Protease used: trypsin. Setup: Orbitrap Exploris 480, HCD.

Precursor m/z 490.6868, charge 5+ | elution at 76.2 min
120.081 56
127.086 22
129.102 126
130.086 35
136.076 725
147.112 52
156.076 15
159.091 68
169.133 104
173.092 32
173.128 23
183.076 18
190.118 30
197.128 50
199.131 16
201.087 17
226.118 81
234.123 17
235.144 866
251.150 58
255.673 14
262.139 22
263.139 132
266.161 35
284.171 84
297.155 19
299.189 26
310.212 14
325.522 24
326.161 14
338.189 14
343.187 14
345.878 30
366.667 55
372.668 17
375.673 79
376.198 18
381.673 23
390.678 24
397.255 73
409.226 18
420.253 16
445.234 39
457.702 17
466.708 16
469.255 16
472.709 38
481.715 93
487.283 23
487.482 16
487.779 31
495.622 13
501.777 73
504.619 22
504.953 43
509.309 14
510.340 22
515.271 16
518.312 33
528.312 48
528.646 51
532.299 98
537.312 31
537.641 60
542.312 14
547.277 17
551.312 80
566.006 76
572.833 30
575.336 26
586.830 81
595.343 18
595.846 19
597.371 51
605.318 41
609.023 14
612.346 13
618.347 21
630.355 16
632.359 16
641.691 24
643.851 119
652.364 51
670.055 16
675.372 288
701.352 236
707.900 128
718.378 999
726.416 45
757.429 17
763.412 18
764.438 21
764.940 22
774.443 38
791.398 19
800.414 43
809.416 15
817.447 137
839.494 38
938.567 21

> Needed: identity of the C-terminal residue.
Lysine, i.e. K.

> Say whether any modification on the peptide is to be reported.
No, nothing to report.

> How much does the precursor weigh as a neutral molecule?
2448.398 Da, the result of (m/z minus 1.00728) times 5.

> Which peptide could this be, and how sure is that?
ADRVYRQLVANKPVLESLLHK
Reliability: 0.99

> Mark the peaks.
147.112  y1
284.171  y2
397.255  y3
199.131  y3++
510.340  y4
255.673  y4++
597.371  y5
299.189  y5++
726.416  y6
839.494  y7
420.253  y7++
938.567  y8
518.312  y9++
345.878  y9+++
670.055  y17+++
445.234  b7++
501.777  b8++
551.312  b9++
586.830  b10++
643.851  b11++
707.900  b12++
504.619  b13+++
537.641  b14+++
575.336  b15+++
618.347  b16+++
129.102  y1-H2O
130.086  y1-NH3
266.161  y2-H2O
509.309  y9-H2O++
487.283  p-NH3^5
310.212  int. PVL
136.076  immonium Y
487.482  p-NH3^5 iso1

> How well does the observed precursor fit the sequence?
The calculated m/z comes out at 490.6866, for an error of +0.5 ppm.

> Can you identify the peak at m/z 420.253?
Peak m/z 420.253 -> y7++: the last 7 residues (LESLLHK), charge 2+.

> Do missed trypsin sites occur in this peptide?
Missed sites: 2, after R3 and R6.